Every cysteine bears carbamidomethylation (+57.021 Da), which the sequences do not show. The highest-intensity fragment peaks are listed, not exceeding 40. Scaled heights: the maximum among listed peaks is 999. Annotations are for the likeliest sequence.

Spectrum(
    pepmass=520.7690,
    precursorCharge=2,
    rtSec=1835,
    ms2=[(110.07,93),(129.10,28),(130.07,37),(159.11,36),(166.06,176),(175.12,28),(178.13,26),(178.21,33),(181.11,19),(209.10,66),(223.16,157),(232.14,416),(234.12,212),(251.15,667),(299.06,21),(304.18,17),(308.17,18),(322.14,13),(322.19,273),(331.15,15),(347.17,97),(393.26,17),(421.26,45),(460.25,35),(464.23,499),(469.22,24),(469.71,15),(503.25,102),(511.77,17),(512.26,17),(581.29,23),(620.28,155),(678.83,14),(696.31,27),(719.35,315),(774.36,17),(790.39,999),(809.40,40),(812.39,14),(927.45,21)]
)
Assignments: 175.12 -> y(1) +R; 232.14 -> y(2) +G; 347.17 -> y(3) +N[Deamidated]; 460.25 -> y(4) +I; 620.28 -> y(5) +C; 719.35 -> y(6) +V; 790.39 -> y(7) +A; 927.45 -> y(8) +H; 464.23 -> y(8)^2; 251.15 -> b(2) +LH; 322.19 -> b(3) +A; 421.26 -> b(4) +V; 581.29 -> b(5) +C; 809.40 -> b(7) +IN[Deamidated]; 304.18 -> b(3)-18; 223.16 -> a(2); 393.26 -> a(4); 511.77 -> precursor-18^2; 181.11 -> int(HA-28); 209.10 -> int(HA); 308.17 -> int(HAV); 331.15 -> int(AVC); 110.07 -> H immonium
Best match: LHAVCIN[Deamidated]GR - secure
Theoretical neutral mass: 1039.5233 Da
Mass error: +0.1 ppm
Explained intensity: 83%
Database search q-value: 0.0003

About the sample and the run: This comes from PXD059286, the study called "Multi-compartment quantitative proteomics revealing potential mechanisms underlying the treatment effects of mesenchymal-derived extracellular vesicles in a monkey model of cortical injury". The sample was taken from Macaca mulatta. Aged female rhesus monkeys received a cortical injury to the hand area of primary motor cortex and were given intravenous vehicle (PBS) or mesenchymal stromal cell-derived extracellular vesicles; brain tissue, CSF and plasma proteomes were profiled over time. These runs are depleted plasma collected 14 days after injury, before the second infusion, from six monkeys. Recorded for this sample: material: depleted plasma; health: cortical injury of primary motor cortex; time: 14 days after injury (before second infusion). Cleaved with trypsin. For these measurements the instrument was Orbitrap Fusion Lumos and fragmentation was done by HCD.